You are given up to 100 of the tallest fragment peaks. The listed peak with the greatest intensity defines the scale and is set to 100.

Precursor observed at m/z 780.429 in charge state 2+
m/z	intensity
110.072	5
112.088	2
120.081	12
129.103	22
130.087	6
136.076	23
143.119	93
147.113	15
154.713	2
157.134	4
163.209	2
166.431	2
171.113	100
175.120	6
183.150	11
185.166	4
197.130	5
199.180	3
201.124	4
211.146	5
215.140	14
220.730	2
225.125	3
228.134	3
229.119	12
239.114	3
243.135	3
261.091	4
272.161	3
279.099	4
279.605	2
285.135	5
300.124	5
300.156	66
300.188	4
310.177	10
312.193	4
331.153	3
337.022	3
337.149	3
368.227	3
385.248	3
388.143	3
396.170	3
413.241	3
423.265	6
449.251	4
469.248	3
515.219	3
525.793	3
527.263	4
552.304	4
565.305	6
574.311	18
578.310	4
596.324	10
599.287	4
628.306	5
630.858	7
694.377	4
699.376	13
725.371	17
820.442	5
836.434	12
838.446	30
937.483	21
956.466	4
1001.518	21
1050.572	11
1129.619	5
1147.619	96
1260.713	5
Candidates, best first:
- AVELPLTHFELYK (firm)
Elemental formula: C75H114N16O20
Calculated monoisotopic mass: 1558.8395 Da
Share of listed intensity explained: 80%
Bond coverage: 11 of 12
Residues the ladder does not order: A1-V2
Explained peaks: 147.113 is y1; 310.177 is y2; 423.265 is y3; 552.304 is y4; 699.376 is y5; 836.434 is y6; 937.483 is y7; 469.248 is y7++; 1050.572 is y8; 525.793 is y8++; 1147.619 is y9; 574.311 is y9++; 1260.713 is y10; 630.858 is y10++; 171.113 is b2; 300.156 is b3; 413.241 is b4; 129.103 is y1-H2O; 130.087 is y1-NH3; 1129.619 is y9-H2O; 565.305 is y9-H2O++; 143.119 is a2; 272.161 is a3; 385.248 is a4; 183.150 is int LP-CO; 197.130 is int LT-H2O; 201.124 is int VE-CO; 211.146 is int LP; 215.140 is int LT; 225.125 is int EL-H2O; 229.119 is int VE; 239.114 is int TH; 243.135 is int EL; 285.135 is int HF; 312.193 is int PLT; 449.251 is int PLTH; 527.263 is int HFEL; 596.324 is int PLTHF; 110.072 is imm H; 120.081 is imm F; 136.076 is imm Y

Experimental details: The sample material stems from Homo sapiens. How were the ions fragmented? By HCD.